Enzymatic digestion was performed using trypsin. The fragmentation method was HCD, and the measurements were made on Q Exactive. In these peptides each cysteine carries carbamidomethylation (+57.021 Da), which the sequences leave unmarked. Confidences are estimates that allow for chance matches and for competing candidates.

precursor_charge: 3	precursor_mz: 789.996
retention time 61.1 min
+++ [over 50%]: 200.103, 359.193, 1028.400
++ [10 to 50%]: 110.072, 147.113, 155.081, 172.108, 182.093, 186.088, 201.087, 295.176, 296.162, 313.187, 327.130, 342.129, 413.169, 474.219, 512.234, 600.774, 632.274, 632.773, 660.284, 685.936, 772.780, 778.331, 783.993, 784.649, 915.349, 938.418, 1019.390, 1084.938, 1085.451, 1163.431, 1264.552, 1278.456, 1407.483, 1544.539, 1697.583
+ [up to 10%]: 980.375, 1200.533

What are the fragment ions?
y1 +K 147.113, y3 +PD 359.193, y4 +D 474.219, y6 +GE 660.284, y9 +DED 1019.390, y11 +SG 1163.431, y12 +D 1278.456, y14++ +HE 772.780, y17++ +DAV 915.349, y19++ +PE 1028.400, y19+++ 685.936, y20++ +I 1084.938, b2 +QA 200.103, b3 +I 313.187, b2-H2O 182.093, b3-H2O 295.176, b3-NH3 296.162, a2 172.108, precursor-H2O+++ 783.993, internal-PED 342.129, internal-PEDA 413.169, internal-PEDAV 512.234, H immonium 110.072

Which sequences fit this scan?
QAIPEDAVHEDSGDEDGEDPDK
Certainty: 99%
Not ruled out: none